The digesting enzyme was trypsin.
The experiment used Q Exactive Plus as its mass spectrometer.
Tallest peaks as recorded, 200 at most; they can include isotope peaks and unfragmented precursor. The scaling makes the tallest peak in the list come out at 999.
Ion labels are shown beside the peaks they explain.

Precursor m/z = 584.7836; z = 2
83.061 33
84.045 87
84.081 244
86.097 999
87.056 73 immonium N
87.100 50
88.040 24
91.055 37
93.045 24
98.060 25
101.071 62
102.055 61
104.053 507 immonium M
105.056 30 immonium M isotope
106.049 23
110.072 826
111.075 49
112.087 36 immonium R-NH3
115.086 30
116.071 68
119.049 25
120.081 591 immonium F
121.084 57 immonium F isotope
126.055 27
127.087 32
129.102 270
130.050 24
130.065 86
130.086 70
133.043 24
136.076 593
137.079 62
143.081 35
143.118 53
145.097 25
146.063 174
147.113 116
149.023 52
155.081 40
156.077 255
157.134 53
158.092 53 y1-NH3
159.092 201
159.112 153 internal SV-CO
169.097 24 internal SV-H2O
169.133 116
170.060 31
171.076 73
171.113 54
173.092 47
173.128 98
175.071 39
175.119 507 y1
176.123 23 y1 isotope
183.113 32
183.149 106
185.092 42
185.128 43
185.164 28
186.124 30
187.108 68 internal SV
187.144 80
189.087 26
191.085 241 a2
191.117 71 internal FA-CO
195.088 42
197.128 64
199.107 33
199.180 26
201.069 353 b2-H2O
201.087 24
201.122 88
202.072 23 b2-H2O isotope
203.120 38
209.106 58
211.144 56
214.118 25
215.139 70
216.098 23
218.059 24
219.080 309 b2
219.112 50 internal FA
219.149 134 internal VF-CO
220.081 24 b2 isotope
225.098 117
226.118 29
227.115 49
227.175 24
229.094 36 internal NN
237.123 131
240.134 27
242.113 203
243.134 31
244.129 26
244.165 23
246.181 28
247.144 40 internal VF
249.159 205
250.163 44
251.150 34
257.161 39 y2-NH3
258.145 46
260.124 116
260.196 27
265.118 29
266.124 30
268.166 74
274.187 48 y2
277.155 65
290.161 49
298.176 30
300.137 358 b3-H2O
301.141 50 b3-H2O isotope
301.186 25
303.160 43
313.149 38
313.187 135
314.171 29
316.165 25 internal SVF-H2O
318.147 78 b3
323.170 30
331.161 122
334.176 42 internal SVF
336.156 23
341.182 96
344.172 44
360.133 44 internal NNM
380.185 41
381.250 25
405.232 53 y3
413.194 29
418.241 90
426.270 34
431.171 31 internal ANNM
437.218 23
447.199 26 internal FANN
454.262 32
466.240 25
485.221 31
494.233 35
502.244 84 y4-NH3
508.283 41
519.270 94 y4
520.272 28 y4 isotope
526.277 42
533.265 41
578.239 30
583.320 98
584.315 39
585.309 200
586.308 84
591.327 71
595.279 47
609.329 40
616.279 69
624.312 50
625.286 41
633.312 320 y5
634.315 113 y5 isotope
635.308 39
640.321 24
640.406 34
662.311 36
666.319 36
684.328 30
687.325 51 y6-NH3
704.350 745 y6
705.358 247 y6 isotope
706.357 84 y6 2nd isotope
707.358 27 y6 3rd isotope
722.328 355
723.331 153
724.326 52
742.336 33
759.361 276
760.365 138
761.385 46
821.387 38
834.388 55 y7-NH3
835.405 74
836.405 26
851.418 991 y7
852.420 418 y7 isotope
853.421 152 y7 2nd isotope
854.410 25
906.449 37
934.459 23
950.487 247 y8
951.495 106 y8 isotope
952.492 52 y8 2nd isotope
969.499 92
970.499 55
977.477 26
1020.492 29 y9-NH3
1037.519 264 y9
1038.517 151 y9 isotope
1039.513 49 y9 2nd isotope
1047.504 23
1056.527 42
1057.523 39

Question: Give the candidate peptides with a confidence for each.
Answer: MSVFANNMVR, near certain

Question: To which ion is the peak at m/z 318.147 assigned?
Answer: That's b3 at m/z 318.147, in other words the first 3 residues (MSV), charge 1+.

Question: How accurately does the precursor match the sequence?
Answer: We calculate m/z 584.7837, so the error is -0.2 ppm.

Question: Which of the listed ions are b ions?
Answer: b2 and b3.

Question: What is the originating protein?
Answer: Cathepsin F (JEQ12_011287, A0A6P3EQP1), residues 184 to 193; number of other genes with the same peptide: 1.